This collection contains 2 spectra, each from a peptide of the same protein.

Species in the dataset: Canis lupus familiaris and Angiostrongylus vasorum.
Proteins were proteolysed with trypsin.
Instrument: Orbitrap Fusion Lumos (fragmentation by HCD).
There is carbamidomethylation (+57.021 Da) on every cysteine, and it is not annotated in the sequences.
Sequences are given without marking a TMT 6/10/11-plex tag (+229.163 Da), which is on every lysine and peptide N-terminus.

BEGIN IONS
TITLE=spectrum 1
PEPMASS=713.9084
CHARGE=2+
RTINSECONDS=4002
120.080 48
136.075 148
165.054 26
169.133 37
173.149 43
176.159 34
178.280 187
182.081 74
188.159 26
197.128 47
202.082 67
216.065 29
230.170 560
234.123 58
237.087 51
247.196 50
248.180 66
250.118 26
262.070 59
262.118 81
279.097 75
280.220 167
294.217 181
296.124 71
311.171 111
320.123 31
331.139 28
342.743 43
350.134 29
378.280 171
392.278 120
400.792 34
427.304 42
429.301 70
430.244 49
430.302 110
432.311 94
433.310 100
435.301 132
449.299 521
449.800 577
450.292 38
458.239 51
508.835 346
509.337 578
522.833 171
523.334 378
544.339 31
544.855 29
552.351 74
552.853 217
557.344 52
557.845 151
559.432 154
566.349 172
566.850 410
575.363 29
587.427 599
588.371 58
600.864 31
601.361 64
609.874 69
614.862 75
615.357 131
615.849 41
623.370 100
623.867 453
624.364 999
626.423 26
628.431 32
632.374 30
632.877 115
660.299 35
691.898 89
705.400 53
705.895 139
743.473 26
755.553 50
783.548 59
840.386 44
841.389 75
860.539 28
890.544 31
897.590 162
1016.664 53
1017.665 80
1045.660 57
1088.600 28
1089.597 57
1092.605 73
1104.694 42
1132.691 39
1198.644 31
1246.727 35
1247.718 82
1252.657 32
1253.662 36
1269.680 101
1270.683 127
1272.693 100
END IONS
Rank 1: KPVNFSNY
Reliability: very strong, 98%
Lower-ranked matches: none
Marked peaks:
| m/z | ion |
|---|---|
| 120.080 | Imm-F |
| 136.075 | Imm-Y |
| 182.081 | y1 |
| 230.170 | intact tag |
| 279.097 | y2-NH3 |
| 296.124 | y2 |
| 311.171 | internal PVN |
| 449.299 | b4 2+ |
| 449.800 | b4 2+ 13C |
| 458.239 | internal PVNF |
| 522.833 | b5 2+ |
| 557.344 | b6-H2O 2+ |
| 559.432 | a1 |
| 566.349 | b6 2+ |
| 587.427 | b1 |
| 614.862 | b7-NH3 2+ |
| 623.370 | b7 2+ |
| 705.400 | parent-NH3 2+ |
| 755.553 | a3 |
| 783.548 | b3 |
| 840.386 | y7 |
| 897.590 | b4 |

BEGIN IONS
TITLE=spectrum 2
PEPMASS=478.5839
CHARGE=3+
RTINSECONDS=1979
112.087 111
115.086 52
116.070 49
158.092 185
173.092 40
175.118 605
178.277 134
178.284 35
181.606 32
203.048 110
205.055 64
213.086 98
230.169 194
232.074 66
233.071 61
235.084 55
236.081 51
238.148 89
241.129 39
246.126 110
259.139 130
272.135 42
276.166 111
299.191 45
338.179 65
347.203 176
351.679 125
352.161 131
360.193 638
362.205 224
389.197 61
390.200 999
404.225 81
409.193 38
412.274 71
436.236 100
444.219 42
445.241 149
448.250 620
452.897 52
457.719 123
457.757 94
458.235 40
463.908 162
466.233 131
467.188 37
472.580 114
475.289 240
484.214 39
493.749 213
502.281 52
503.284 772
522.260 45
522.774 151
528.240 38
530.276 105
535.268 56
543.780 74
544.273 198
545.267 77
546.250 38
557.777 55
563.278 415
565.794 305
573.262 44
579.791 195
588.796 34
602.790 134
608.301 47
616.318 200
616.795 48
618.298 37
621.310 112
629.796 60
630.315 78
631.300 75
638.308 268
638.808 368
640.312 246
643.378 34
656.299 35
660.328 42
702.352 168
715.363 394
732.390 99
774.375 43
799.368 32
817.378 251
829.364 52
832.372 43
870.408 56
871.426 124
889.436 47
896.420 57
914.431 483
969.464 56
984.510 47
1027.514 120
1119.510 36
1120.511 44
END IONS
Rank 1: CLPDRDTATR
Reliability: very strong, 99%
Lower-ranked matches: none
Marked peaks:
| m/z | ion |
|---|---|
| 112.087 | Imm-R-NH3 |
| 158.092 | y1-NH3 |
| 173.092 | internal TA |
| 175.118 | y1 |
| 213.086 | internal PD |
| 230.169 | intact tag |
| 259.139 | y2-NH3 |
| 272.135 | internal DR |
| 276.166 | y2 |
| 347.203 | y3 |
| 351.679 | y6-NH3 2+ |
| 360.193 | y6 2+ |
| 362.205 | a1 |
| 390.200 | b1 |
| 409.193 | y7-NH3 2+ |
| 436.236 | b5 2+ |
| 444.219 | internal RDTA |
| 448.250 | y4 |
| 457.719 | y8-NH3 2+ |
| 466.233 | y8 2+ |
| 472.580 | parent-H2O 3+ |
| 475.289 | a2 |
| 484.214 | internal PDRD |
| 493.749 | b6 2+ |
| 503.284 | b2 |
| 522.774 | y9 2+ |
| 535.268 | b7-H2O 2+ |
| 544.273 | b7 2+ |
| 545.267 | y5-H2O |
| 546.250 | y5-NH3 |
| 563.278 | y5 |
| 579.791 | b8 2+ |
| 621.310 | b9-H2O 2+ |
| 630.315 | b9 2+ |
| 656.299 | internal PDRDTA |
| 702.352 | y6-NH3 |
| 715.363 | b4 |
| 817.378 | y7-NH3 |
| 914.431 | y8-NH3 |
| 969.464 | b6-NH3 |
| 1027.514 | y9-NH3 |

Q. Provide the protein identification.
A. Prothrombin (F2, A0A8C0PX10, Canis lupus).

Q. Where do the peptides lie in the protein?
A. KPVNFSNY (469-476), CLPDRDTATR (481-490).

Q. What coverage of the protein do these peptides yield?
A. Together they cover 18 out of 621 residues (3%).